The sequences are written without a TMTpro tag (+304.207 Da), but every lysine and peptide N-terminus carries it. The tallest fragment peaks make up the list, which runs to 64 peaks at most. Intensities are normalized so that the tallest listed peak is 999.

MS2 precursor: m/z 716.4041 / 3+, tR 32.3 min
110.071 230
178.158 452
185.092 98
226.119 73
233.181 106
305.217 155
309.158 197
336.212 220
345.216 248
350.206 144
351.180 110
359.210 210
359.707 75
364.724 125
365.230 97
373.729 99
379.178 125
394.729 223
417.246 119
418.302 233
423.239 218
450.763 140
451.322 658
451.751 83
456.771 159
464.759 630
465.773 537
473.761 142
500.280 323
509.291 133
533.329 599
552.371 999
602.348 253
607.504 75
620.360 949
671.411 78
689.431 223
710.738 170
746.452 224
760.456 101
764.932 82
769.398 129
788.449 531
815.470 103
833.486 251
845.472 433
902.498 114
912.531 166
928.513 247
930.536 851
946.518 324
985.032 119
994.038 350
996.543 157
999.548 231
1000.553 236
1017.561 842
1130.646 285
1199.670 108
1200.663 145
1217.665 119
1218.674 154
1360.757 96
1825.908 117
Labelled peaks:
y_1	451.322
y_2	552.371
y_3	689.431
y_3^2+	345.216
y_4	746.452
y_4^2+	373.729
y_5	833.486
y_5^2+	417.246
y_6	930.536
y_6^2+	465.773
y_7^2+	509.291
b_1	418.302
b_2	533.329
b_3	620.360
b_5	788.449
b_6	845.472
b_7	946.518
b_8	1017.561
b_9	1130.646
b_10	1217.665
y_3-18^2+	336.212
y_4-18^2+	364.724
y_5-18	815.470
y_6-18	912.531
y_6-18^2+	456.771
y_7-17	1000.553
y_7-18^2+	500.280
b_3-18	602.348
b_7-18	928.513
b_8-18	999.548
b_10-18	1199.670
a_5	760.456
prec-17^3+	710.738
int SP	185.092
int PAG	226.119
imm(H)	110.071
whole tag	305.217
b_10-18 iso1	1200.663
b_10 iso1	1218.674
First choice: LDSPAGTALSPSGHTK
Confidence in the match: secure
Precursor mass error: +1.2 ppm | Explained intensity: 74% | Cleavages seen: 14 of 15 | Protein: Pyrroline-5-carboxylate reductase 1, mitochondrial (PYCR1, P32322) | Location: 292-307 | Species: Homo sapiens

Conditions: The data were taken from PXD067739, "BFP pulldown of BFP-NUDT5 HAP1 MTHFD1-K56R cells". Organism of origin: Homo sapiens. The study looks for proteins that interact with NUDT5 by pulling down BFP-tagged NUDT5 from HAP1 cells carrying the MTHFD1 K56R mutation. Cells were grown in full IMDM, IMDM with dialysed FBS, or dialysed medium with adenosine; a catalytically inactive NUDT5 E112Q variant was also tested, and NUDT5 knockout cells served as control. Samples were in duplicate and multiplexed with TMT. Sample details: strain: HAP1; material: cells; genotype: MTHFD1 K56R; extract: BFP pulldown. Digestion: trypsin. MS instrument: Orbitrap Fusion Lumos | fragmentation: HCD.